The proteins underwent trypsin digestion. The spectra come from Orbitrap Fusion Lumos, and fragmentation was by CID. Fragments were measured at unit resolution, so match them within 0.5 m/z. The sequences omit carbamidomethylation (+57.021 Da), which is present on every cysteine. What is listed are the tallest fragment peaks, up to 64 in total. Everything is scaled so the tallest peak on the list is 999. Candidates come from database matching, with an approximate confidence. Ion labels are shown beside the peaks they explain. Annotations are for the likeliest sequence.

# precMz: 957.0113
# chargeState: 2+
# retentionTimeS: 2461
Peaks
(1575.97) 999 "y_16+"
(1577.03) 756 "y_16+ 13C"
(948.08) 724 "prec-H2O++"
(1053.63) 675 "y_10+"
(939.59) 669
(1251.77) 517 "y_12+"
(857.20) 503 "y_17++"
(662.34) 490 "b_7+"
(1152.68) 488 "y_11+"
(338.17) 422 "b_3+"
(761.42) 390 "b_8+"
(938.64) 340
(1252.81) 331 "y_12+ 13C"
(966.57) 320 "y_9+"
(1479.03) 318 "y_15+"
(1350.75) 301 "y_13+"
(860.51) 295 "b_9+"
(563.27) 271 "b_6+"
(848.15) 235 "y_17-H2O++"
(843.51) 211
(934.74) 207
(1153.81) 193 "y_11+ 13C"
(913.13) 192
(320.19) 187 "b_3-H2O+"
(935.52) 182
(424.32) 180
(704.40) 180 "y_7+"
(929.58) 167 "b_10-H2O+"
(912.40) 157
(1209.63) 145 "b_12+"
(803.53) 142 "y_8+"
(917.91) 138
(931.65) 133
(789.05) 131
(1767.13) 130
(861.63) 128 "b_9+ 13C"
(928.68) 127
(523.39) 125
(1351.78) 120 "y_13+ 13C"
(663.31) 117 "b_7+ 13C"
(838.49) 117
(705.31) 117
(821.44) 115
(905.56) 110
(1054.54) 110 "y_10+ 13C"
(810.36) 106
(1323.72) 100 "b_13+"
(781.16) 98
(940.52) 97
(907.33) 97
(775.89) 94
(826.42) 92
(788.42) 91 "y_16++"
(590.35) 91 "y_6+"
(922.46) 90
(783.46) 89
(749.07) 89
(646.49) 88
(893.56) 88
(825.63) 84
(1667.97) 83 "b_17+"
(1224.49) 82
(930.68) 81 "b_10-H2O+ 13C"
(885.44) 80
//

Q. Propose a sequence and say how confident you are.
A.
1. AEHPGAVVVSYVNTTAAVK (confident)

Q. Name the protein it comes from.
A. Quinolinate synthase (L860_05395, A0A9X5R1C0), residues 99 to 117.

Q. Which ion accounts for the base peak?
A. The peak at m/z 1575.97 is assigned to y_16+, which represents the last 16 residues (PGAVVVSYVNTTAAVK), charge 1+.